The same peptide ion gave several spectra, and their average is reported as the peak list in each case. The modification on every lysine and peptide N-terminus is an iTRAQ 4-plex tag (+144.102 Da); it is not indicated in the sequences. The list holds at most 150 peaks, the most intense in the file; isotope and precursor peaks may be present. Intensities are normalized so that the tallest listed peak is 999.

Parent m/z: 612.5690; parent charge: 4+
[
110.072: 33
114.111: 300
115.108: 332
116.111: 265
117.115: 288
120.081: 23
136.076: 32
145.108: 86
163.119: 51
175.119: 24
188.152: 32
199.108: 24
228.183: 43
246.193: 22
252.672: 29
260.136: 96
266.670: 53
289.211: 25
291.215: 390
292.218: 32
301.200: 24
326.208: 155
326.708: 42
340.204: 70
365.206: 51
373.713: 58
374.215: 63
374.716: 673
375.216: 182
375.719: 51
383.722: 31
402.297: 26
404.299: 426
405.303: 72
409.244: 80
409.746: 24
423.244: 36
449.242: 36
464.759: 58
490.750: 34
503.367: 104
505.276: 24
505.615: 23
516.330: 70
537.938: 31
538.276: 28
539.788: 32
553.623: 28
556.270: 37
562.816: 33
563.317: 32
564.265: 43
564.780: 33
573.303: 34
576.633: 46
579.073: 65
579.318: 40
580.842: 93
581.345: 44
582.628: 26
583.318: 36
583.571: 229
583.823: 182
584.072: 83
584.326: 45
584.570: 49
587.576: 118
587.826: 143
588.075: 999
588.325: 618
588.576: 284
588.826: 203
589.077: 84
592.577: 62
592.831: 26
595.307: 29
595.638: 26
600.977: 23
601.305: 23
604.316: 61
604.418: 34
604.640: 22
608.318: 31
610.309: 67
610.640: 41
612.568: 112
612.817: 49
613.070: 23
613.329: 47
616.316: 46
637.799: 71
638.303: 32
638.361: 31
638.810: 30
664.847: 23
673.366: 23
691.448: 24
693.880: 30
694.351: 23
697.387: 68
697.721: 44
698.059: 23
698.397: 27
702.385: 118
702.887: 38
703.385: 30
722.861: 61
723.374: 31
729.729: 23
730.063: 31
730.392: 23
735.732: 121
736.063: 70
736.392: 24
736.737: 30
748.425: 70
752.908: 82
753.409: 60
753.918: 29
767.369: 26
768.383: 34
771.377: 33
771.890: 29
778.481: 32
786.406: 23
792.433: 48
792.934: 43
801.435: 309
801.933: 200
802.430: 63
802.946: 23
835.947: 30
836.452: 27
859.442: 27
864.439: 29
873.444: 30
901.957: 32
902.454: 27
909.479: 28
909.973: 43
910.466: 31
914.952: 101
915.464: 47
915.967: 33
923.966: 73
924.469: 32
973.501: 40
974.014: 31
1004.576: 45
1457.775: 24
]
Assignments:
114.11  tag reporter
115.11  tag reporter
116.11  tag reporter
117.12  tag reporter
120.08  imm. F
145.11  cleaved tag
199.11  int(PT)
260.14  b1
266.67  b2²⁺
291.22  y1
292.22  y1 iso1
340.20  b3²⁺
374.72  b4-H3PO4²⁺
375.22  b4-H3PO4²⁺ iso1
375.72  b4-H3PO4²⁺ iso2
404.30  y2
405.30  y2 iso1
423.24  b5-H3PO4²⁺
503.37  y3
580.84  y9²⁺
581.35  y9²⁺ iso1
588.08  precursor-H3PO4⁴⁺
588.33  precursor-H3PO4⁴⁺ iso1
588.58  precursor-H3PO4⁴⁺ iso2
588.83  precursor-H3PO4⁴⁺ iso3
595.31  b8-H3PO4²⁺
604.42  y4
608.32  precursor-NH3⁴⁺
612.57  precursor⁴⁺
612.82  precursor⁴⁺ iso1
613.07  precursor⁴⁺ iso2
613.33  precursor⁴⁺ iso3
638.36  y10²⁺
673.37  b9-H3PO4²⁺
691.45  y5
702.39  y11²⁺
702.89  y11²⁺ iso1
703.39  y11²⁺ iso2
748.43  b4-H3PO4
752.91  y12²⁺
753.41  y12²⁺ iso1
753.92  y12²⁺ iso2
778.48  y6
786.41  b11-H3PO4²⁺
792.43  y13-H2O²⁺
792.93  y13-H2O²⁺ iso1
801.44  y13²⁺
801.93  y13²⁺ iso1
802.43  y13²⁺ iso2
835.95  y14-H3PO4²⁺
836.45  y14-H3PO4²⁺ iso1
873.44  b13-H3PO4²⁺
909.48  y15-H3PO4²⁺
909.97  y15-H3PO4²⁺ iso1
910.47  y15-H3PO4²⁺ iso2
923.97  b14-H3PO4²⁺
924.47  b14-H3PO4²⁺ iso1
973.50  b15-H3PO4²⁺
974.01  b15-H3PO4²⁺ iso1
1004.58  y8
First choice: DKFS(+79.97)PTQDRPESSTVLK
Est. probability: 0.99
Alternative assignments: nothing close
Theoretical neutral mass: 2446.2470 Da; Matched intensity: 65%; Bonds covered: 15 of 16; Protein match: Serine/arginine repetitive matrix protein 2 (Srrm2, Q8BTI8); Order not shown by the fragments: P10-E11

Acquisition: This sample is of Mus musculus origin. Which fragmentation method? HCD.